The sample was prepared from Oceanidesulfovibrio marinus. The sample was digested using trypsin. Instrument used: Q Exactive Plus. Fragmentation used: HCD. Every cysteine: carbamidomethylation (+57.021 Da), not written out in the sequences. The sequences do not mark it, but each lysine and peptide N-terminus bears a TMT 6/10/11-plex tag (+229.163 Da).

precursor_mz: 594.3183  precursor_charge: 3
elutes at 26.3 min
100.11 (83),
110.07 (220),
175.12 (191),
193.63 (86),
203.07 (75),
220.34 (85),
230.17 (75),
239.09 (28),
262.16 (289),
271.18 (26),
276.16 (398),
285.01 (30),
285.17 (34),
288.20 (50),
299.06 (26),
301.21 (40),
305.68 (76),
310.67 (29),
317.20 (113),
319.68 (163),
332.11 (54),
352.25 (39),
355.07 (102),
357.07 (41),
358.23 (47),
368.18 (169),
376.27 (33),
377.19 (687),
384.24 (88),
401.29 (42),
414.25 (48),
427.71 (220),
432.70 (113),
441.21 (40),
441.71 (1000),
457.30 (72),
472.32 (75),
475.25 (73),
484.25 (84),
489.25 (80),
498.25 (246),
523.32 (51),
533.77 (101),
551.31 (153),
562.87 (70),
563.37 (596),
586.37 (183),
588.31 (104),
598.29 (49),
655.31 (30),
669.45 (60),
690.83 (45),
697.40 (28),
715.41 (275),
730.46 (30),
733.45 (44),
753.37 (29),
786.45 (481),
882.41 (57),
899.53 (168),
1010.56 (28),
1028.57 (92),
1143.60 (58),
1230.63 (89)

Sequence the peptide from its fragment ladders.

Charge 3+ and m/z 594.3183 put the neutral mass of the precursor at 1779.933 Da.

For the y series, read from the C-terminus and start from water plus a proton (19.018):
y1 175.12: +156.10 = R
y2 288.20: +113.08 = L/I
y3 401.29: +113.09 = L/I
y4 472.32: +71.03 = A
y5 586.37: +114.05 = N
y6 715.41: +129.04 = E
y7 786.45: +71.04 = A
y8 899.53: +113.08 = L/I
y9 1028.57: +129.04 = E
y10 1143.60: +115.03 = D
y11 1230.63: +87.03 = S
From the end of the y ladder to the whole peptide (MH+): 550.31 = a gap that this step does not resolve

b series, N-terminal end first, starting from the mass of a proton (1.007):
b1 317.20: +316.19 = S with the terminal +229.16
b2 414.25: +97.05 = P
b3 551.31: +137.06 = H
b5 753.37: +202.06 = tentatively A + M, or D + S, order unknown
b6 882.41: +129.04 = E

The matched peptide is SPHSDELAENALIR, calculated mass 1779.932 Da. The steps do not tell L from I, so the letters chosen there are not shown by the ladders.

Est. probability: 99%
Ion assignments: 441.71 = b6++; 377.19 = b5++; 786.45 = y7; 276.16 = b3++; 715.41 = y6; 498.25 = b7++; 110.07 = immonium H; 175.12 = y1; 586.37 = y5; 368.18 = b5-H2O++; 899.53 = y8; 319.68 = b4++; 551.31 = b3; 317.20 = b1; 432.70 = b6-H2O++; 588.31 = p-H2O+++; 533.77 = b8++; 1028.57 = y9; 1230.63 = y11; 489.25 = b7-H2O++; 203.07 = SD internal; 472.32 = y4; 230.17 = intact tag; 1143.60 = y10; 882.41 = b6; 332.11 = SDE internal; 523.32 = a3; 288.20 = y2; 598.29 = b9++; 414.25 = b2; 690.83 = b11++; 401.29 = y3; 655.31 = b10++; 753.37 = b5; 310.67 = b4-H2O++; 1010.56 = y9-H2O; 697.40 = y6-H2O; 271.18 = y2-NH3